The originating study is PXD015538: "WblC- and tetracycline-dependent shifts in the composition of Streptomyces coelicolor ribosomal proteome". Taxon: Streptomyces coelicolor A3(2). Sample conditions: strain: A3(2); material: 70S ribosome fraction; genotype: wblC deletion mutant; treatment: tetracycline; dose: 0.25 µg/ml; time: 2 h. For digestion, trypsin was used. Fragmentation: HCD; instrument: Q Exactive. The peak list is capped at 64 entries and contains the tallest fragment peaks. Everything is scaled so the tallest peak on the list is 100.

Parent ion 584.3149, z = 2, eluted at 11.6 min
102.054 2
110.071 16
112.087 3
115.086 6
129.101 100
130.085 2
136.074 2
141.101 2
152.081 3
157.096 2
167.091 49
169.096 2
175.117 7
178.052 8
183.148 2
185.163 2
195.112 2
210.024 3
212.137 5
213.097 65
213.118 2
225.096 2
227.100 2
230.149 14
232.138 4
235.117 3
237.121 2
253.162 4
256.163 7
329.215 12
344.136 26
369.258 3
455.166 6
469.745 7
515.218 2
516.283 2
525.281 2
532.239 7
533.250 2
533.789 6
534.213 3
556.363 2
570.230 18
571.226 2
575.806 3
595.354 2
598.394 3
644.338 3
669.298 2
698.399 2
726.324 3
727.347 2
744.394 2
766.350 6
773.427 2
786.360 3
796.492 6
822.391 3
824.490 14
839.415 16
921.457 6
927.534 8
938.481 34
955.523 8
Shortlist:
  TKVLRPEMH[+57.0215] (fairly high)
PTMs: carbamidomethylation on H9
Calculated mass: 1166.6230 Da
Bond coverage: 7 of 8
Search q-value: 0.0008
Protein match: Small ribosomal subunit protein bS6 (rpsF, Q9X8U2)
Location: 88-96
Organism: Streptomyces coelicolor
Precursor neutral mass: 1166.615 Da
Order not fixed by the main ion series: P6-E7
What each peak is: 102.054 -> Imm-E; 110.071 -> Imm-H; 112.087 -> Imm-R-NH3; 212.137 -> b2-H2O; 213.097 -> y1; 213.118 -> b2-NH3; 227.100 -> int PE; 230.149 -> b2; 329.215 -> b3; 344.136 -> y2; 369.258 -> int VLR; 455.166 -> y3-H2O; 469.745 -> y7++; 525.281 -> y8-NH3++; 533.789 -> y8++; 570.230 -> y4; 575.806 -> prec-NH3++; 598.394 -> b5; 726.324 -> y5; 796.492 -> a7; 822.391 -> y6-NH3; 824.490 -> b7; 839.415 -> y6; 921.457 -> y7-NH3; 927.534 -> a8; 938.481 -> y7; 955.523 -> b8